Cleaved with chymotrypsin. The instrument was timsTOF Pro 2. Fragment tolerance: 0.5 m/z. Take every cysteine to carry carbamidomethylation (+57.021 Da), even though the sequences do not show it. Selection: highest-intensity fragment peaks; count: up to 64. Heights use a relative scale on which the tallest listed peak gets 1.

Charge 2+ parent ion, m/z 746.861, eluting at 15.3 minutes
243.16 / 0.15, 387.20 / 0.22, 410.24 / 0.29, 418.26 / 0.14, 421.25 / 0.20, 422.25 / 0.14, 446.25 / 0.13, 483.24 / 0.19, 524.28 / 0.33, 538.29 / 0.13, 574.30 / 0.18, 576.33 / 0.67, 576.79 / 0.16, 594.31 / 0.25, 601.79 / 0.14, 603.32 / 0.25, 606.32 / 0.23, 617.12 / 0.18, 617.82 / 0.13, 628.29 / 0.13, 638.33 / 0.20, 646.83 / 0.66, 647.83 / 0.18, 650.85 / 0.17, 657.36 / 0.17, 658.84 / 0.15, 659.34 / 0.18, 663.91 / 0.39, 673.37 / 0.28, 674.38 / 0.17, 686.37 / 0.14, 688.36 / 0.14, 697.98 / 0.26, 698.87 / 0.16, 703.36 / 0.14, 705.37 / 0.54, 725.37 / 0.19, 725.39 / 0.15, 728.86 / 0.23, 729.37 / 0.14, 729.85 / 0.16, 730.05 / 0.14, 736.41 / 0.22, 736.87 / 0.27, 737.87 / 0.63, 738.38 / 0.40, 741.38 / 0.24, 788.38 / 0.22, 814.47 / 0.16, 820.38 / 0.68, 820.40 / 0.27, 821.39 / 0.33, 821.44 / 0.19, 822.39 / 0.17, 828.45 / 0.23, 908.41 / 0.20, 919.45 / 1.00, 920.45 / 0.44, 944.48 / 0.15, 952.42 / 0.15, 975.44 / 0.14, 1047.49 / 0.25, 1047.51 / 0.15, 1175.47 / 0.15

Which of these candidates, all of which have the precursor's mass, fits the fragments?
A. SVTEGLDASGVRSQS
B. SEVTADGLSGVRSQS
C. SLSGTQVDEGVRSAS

SLSGTQVDEGVRSAS, candidate C.

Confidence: confident
Peak assignments: y6 = 576.33 | y7 = 705.37 | y8 = 820.38 | y9 = 919.45 | y10 = 1047.49 | y10²⁺ = 524.28 | y12²⁺ = 603.32 | y13²⁺ = 646.83 | y14²⁺ = 703.36 | b5 = 446.25 | b6 = 574.30 | b7 = 673.37 | b8 = 788.38 | y7-NH3 = 688.36 | a5 = 418.26 | precursor-H2O²⁺ = 737.87 | y9+i = 920.45